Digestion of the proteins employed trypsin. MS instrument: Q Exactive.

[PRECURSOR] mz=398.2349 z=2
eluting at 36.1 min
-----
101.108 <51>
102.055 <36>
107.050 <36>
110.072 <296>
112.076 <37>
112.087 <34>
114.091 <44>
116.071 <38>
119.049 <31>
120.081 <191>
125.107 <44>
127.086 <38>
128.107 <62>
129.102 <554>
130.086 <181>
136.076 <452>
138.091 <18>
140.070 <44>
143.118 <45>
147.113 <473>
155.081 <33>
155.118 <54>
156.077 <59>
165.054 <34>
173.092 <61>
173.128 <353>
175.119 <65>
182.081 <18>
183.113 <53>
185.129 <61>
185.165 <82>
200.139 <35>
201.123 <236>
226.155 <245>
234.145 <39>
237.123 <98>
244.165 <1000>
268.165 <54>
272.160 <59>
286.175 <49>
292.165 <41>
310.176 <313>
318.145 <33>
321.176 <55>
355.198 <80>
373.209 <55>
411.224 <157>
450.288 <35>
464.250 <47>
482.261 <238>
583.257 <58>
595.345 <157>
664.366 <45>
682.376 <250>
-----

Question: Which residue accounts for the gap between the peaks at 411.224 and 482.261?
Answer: That is a gap of 71.037, so it matches alanine (A) (residue mass 71.037).

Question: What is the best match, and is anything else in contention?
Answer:
- LSIATYK [0.99]

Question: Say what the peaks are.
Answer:
K immonium 101.108
y1-H2O 129.102
y1-NH3 130.086
Y immonium 136.076
y1 147.113
int. AT-H2O 155.081
int. AT 173.092
a2 173.128
b2-H2O 183.113
int. IA 185.129
b2 201.123
int. IAT-H2O 268.165
int. SIA 272.160
int. IAT 286.175
y2-H2O 292.165
y2 310.176
int. SIAT 373.209
y3 411.224
y4-H2O 464.250
y4 482.261
y5 595.345
y6-H2O 664.366
y6 682.376

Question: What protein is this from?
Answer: SMB domain-containing protein (F6VTD3), residues 213 to 219.

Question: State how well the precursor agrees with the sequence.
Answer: The theoretical m/z is 398.2342, which gives an error of +1.8 ppm.

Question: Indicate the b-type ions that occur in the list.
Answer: b2.